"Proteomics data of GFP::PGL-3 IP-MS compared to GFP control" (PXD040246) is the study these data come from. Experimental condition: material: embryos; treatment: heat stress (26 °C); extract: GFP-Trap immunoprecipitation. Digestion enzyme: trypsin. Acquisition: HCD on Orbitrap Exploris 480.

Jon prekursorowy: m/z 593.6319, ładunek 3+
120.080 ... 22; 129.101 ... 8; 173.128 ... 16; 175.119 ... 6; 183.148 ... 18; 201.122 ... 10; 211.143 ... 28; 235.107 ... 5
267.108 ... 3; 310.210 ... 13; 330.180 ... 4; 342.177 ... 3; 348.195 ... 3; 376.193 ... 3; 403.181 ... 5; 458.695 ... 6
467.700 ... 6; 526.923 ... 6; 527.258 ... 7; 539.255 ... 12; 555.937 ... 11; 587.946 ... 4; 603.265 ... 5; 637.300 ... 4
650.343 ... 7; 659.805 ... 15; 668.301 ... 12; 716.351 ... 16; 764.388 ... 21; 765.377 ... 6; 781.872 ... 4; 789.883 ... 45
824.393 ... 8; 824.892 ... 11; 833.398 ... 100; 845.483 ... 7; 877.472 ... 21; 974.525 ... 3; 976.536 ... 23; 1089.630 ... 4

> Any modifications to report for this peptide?
Negative.

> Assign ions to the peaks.
175.119 = y1 +R | 376.193 = y3 +SN | 539.255 = y4 +Y | 668.301 = y5 +E | 403.181 = y6^2+ +H | 467.700 = y7^2+ +E | 603.265 = y9^2+ +RD | 659.805 = y10^2+ +I | 716.351 = y11^2+ +I | 789.883 = y12^2+ +F | 526.923 = y12^3+ | 833.398 = y13^2+ +S | 555.937 = y13^3+ | 201.122 = b2 +IS | 348.195 = b3 +F | 845.483 = b7 | 974.525 = b8 +E | 458.695 = y7-18^2+ | 824.393 = y13-18^2+ | 824.892 = y13-17^2+ | 330.180 = b3-18 | 173.128 = a2 | 235.107 = internal-SF | 267.108 = internal-EH | 120.080 = F immonium | 527.258 = y12^3+ isotope

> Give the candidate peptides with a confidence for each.
ISFIIRDEHEYSNR
P(correct): 99%